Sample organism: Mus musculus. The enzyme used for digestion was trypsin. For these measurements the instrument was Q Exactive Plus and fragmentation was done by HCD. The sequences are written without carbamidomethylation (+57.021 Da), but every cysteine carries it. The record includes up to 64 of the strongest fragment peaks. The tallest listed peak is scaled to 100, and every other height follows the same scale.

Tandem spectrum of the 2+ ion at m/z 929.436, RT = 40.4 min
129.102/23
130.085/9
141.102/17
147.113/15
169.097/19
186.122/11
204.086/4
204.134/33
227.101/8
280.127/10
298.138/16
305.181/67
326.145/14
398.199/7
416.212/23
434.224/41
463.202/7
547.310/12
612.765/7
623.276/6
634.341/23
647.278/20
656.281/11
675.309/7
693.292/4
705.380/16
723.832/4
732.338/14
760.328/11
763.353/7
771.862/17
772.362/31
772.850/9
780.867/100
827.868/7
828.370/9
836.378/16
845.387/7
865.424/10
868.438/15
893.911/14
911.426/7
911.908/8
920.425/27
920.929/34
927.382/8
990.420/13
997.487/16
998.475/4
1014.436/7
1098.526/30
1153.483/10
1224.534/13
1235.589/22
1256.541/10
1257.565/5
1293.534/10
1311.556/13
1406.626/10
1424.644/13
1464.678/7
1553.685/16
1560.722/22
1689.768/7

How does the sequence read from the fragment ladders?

The 2+ precursor ion, m/z 929.436, has neutral mass 1856.857 Da.

y ladder, read from the C-terminal end, beginning with water plus a proton (19.018):
y1 147.113: +128.095 = K
y2 204.134: +57.021 = G
y3 305.181: +101.047 = T
y4 434.224: +129.043 = E
y5 547.310: +113.086 = L/I
y6 634.341: +87.031 = S
y7 705.380: +71.039 = A
y8 868.438: +163.058 = Y
y9 997.487: +129.049 = E
y10 1098.526: +101.039 = T
y11 1235.589: +137.063 = H
y? 1560.722: +325.133 = a stretch of undetermined residues
y? 1689.768: +129.046 = E
Whole peptide (MH+) minus the last y ion: 168.10 = a gap that could be A + P

From the N-terminus, the b series, with one proton (1.007) as its origin:
b2 169.097: +168.090 = a gap that could be A + P
b3 298.138: +129.041 = E
b? 623.276: +325.138 = a stretch of undetermined residues
b? 760.328: +137.052 = H
b? 990.420: +230.092 = a gap that could be E + T, or M + V
b? 1153.483: +163.063 = Y
b? 1224.534: +71.051 = A
b? 1311.556: +87.022 = S
b? 1424.644: +113.088 = L/I
b? 1553.685: +129.041 = E
Final b -> MH+ less water: 286.17 = a stretch of undetermined residues

These steps get as far as <gap 168.090>E<gap 325.138>HTEYASLETGK, leaving the gaps open. L = Leu or Ile.

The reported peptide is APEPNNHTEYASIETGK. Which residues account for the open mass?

AP accounts for the 168.090 gap (calc. 168.090).
PNN accounts for the 325.138 gap (calc. 325.139).
The peptide's calculated mass is 1856.854 Da.

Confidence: confident
What each peak is: 147.113 = y1, 204.134 = y2, 305.181 = y3, 434.224 = y4, 547.310 = y5, 634.341 = y6, 705.380 = y7, 868.438 = y8, 997.487 = y9, 1098.526 = y10, 1235.589 = y11, 675.309 = y12^2, 732.338 = y13^2, 1560.722 = y14, 780.867 = y14^2, 1689.768 = y15, 845.387 = y15^2, 893.911 = y16^2, 169.097 = b2, 298.138 = b3, 623.276 = b6, 760.328 = b7, 990.420 = b9, 1153.483 = b10, 1224.534 = b11, 612.765 = b11^2, 1311.556 = b12, 656.281 = b12^2, 1424.644 = b13, 1553.685 = b14, 827.868 = b15^2, 129.102 = y1-H2O, 130.085 = y1-NH3, 186.122 = y2-H2O, 416.212 = y4-H2O, 723.832 = y13-NH3^2, 771.862 = y14-H2O^2, 772.362 = y14-NH3^2, 836.378 = y15-H2O^2, 280.127 = b3-H2O, 1293.534 = b12-H2O, 647.278 = b12-H2O^2, 1406.626 = b13-H2O, 141.102 = a2, 920.425 = precursor-H2O^2, 920.929 = precursor-NH3^2, 227.101 = internal PE, 326.145 = internal PNN, 463.202 = internal PNNH, 693.292 = internal PNNHTE, 828.370 = b15^2 isotope